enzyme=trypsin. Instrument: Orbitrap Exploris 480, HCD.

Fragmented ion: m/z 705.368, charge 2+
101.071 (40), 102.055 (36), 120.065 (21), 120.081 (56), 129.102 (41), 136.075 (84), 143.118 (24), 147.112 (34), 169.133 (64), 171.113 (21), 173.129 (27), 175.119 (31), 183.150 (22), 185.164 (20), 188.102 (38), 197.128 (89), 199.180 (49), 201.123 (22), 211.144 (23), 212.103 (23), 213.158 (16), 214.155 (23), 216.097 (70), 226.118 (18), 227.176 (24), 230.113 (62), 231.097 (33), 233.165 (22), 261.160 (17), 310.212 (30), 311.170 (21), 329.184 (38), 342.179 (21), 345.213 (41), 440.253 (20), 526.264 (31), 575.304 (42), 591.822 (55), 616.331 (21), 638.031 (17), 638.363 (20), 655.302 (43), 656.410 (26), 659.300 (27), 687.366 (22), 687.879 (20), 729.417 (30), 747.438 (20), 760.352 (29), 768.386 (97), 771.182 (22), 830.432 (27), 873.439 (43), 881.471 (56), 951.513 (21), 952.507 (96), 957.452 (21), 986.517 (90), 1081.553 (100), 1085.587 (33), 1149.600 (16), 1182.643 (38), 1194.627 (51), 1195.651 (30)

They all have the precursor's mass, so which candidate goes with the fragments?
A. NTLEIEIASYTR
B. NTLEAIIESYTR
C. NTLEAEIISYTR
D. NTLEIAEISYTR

B, i.e. NTLEAIIESYTR.

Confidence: 99%
Fragment annotation:
175.119,y1
526.264,y4
655.302,y5
768.386,y6
881.471,y7
952.507,y8
1081.553,y9
1194.627,y10
216.097,b2
329.184,b3
311.170,b3-H2O
188.102,a2
102.055,E immonium
136.075,Y immonium